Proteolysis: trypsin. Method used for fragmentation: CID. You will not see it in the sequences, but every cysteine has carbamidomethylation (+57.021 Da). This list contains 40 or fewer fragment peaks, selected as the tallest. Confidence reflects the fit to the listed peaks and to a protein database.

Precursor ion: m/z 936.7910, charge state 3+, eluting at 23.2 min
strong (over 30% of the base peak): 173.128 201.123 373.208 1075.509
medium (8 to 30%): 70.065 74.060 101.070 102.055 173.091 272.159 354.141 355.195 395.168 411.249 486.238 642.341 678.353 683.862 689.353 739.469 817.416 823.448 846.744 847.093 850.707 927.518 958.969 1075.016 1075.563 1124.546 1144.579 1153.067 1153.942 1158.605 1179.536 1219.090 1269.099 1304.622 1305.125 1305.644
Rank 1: TVATMGVNTEYFQHAVEIQGEVQTR
How sure: 0.90
Next best: -
PTMs: none
Formula: C121H190N34O41S
Precursor mass error: -1.3 ppm
Backbone bonds with an ion: 10 of 24
Specificity: one end was not made by the enzyme
Residues the ladder does not order: T1-V2, N8-Q13, H14-A15, V16-I18, G20-R25
Annotated peaks:
y6: 689.353
y7: 817.416
y10: 1158.605
y12++: 683.862
y18++: 1075.016
y19++: 1124.546
y20++: 1153.067
y22++: 1269.099
y23++: 1304.622
b2: 201.123
b3: 272.159
b4: 373.208
y16-NH3++: 958.969
b4-H2O: 355.195
b5-H2O: 486.238
a1: 74.060
a2: 173.128
internal AT: 173.091
Q immonium: 101.070
E immonium: 102.055
y23++ isotope: 1305.125